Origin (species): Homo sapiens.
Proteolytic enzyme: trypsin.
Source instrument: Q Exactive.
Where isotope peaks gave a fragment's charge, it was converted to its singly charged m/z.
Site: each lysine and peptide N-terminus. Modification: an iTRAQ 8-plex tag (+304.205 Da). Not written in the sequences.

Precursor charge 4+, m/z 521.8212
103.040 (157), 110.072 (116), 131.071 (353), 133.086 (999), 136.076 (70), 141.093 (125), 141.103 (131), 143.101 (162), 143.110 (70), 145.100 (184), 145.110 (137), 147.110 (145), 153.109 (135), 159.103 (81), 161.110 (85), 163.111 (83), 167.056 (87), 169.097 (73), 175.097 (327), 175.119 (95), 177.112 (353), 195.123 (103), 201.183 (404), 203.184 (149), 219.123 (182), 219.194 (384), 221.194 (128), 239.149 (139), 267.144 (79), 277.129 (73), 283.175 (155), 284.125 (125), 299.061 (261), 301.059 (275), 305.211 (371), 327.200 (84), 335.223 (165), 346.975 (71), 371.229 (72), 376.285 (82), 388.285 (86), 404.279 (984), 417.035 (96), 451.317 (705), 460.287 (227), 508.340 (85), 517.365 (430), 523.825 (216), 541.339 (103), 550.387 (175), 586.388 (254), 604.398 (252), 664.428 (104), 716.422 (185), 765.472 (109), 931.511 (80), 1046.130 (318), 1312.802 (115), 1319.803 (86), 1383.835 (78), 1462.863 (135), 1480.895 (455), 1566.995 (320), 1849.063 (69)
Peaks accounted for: 404.279 b1, 451.317 y1, 1480.895 y8, 517.365 b2, 305.211 whole tag, 586.388 b3-H2O, 604.398 b3, 716.422 PADK internal, 550.387 y2, 1462.863 y8-H2O, 284.125 PAD internal, 1312.802 y6, 765.472 y4, 664.428 y3, 1319.803 b7, 376.285 a1, 931.511 PADKTN internal, 1383.835 y7
First choice: VLSPADKTNVK
ID confidence: high, 99%
Other contenders: none in contention
Modifications: only the fixed ones
Formula: C72[13C]21H162N23[15N]3O26
Calculated mass: 2083.2769 Da
Precursor error: -10.2 ppm
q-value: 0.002
Protein: Hemoglobin subunit alpha (HBA1, P69905)
Stretches of unproven order: D6-K7